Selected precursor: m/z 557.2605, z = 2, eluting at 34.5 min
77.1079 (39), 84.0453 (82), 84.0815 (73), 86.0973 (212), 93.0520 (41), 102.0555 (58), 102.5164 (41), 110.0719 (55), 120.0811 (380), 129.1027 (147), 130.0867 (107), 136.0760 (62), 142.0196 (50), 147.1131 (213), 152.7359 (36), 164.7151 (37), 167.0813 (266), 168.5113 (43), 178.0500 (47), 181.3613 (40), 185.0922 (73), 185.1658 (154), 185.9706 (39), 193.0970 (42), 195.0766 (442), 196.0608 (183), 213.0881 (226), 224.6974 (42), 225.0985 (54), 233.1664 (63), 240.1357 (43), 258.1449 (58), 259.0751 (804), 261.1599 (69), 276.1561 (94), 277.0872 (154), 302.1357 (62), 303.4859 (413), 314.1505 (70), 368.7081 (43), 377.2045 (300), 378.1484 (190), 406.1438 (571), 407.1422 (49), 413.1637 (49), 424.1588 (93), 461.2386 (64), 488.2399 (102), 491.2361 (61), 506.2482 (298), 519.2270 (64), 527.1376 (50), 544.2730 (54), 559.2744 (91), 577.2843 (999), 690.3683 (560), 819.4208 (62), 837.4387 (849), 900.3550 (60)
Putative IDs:
* EM(+15.99)FLAETEK [0.99]
Modifications: oxidation on M2
Chemical formula: C48H76N10O18S
Theoretical neutral mass: 1112.5060 Da
Error: +0.4 ppm
Intensity explained: 71%
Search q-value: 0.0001
Protein match: Cysteine--tRNA ligase, cytoplasmic (CysRS, Q7KN90)
Position in protein: 685-693
Organism: Drosophila melanogaster
Precursor neutral mass: 1112.506 Da
Order not fixed by the main ion series: E1-M2
Fragment assignments:
84.0453 imm. E-H2O
84.0815 imm. K-NH3
86.0973 imm. L/I
102.0555 a1
120.0811 imm. F
129.1027 y1-H2O
130.0867 y1-NH3
147.1131 y1
213.0881 b2-CH4SO
233.1664 internal FL-CO
258.1449 y2-H2O
259.0751 b2-H2O
261.1599 internal FL
276.1561 y2
277.0872 b2
302.1357 internal AET
377.2045 y3
406.1438 b3-H2O
424.1588 b3
461.2386 internal FLAE
488.2399 y4-H2O
506.2482 y4
519.2270 b4-H2O
559.2744 y5-H2O
577.2843 y5
690.3683 y6
819.4208 y7-H2O
837.4387 y7

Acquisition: The sample under study is from Drosophila melanogaster. Sample details: material: cultured cells; medium: Schneider's Drosophila medium; time: 48 h. Digestion: trypsin. Precursors were fragmented using HCD; instrument: Q Exactive HF.